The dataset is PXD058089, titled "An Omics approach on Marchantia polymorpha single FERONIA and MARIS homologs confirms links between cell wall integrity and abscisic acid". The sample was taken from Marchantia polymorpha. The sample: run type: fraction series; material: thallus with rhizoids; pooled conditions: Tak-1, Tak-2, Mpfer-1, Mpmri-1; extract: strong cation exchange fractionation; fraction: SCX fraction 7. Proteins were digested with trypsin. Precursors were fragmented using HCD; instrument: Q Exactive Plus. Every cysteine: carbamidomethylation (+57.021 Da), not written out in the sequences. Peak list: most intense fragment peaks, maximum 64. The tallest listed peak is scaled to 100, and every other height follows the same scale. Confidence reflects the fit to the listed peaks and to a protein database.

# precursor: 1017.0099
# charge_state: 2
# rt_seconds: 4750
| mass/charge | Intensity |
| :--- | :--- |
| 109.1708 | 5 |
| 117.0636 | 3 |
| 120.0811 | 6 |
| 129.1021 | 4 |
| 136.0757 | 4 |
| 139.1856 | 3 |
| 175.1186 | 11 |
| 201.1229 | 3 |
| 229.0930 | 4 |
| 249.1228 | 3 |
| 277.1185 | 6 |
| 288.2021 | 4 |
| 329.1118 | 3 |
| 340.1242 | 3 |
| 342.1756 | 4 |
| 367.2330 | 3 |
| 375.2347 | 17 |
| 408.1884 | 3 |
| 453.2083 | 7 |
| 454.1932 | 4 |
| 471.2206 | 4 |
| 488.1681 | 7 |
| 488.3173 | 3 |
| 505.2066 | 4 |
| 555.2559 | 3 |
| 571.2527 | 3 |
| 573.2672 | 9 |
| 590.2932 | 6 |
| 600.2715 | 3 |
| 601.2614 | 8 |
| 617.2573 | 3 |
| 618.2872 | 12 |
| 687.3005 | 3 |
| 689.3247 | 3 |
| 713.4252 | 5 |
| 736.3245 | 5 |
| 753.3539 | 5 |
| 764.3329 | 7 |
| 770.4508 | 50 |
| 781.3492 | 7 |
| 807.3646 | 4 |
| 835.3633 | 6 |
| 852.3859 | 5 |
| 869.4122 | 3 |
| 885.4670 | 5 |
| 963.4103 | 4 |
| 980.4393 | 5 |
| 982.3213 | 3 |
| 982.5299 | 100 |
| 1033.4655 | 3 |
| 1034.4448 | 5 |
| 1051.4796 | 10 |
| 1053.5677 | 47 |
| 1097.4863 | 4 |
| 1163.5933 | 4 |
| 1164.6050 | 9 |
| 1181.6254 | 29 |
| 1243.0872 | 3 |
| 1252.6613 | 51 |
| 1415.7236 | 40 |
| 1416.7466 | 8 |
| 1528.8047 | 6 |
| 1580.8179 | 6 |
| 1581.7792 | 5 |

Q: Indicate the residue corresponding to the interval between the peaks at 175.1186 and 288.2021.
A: The gap equals 113.0835 and corresponds to leucine or isoleucine (L/I), which has a residue mass of 113.0841.

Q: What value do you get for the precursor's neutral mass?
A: The value is 2032.005 Da, the product of (m/z − 1.00728) and 2.

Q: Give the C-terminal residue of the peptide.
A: Arginine [R].

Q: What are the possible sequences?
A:
#1 FEGGNLYAQAPDGPQISIR, very high

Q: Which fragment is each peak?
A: 120.0811 (F immonium) | 136.0757 (Y immonium) | 175.1186 (y1+) | 201.1229 (int. IS) | 229.0930 (int. GGN) | 249.1228 (a2+) | 277.1185 (b2+) | 288.2021 (y2+) | 342.1756 (int. GGNL) | 375.2347 (y3+) | 488.3173 (y4+) | 505.2066 (b5+) | 590.2932 (a6+) | 600.2715 (b6-H2O+) | 601.2614 (b6-NH3+) | 618.2872 (b6+) | 713.4252 (y6+) | 753.3539 (a7+) | 770.4508 (y7+) | 781.3492 (b7+) | 835.3633 (b8-NH3+) | 852.3859 (b8+) | 963.4103 (b9-NH3+) | 980.4393 (b9+) | 982.5299 (y9+) | 1033.4655 (b10-H2O+) | 1051.4796 (b10+) | 1053.5677 (y10+) | 1164.6050 (y11-NH3+) | 1181.6254 (y11+) | 1252.6613 (y12+) | 1415.7236 (y13+) | 1528.8047 (y14+)

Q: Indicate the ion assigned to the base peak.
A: The ion observed at m/z 982.5299 is y9+. It represents the last 9 residues (PDGPQISIR), charge 1+.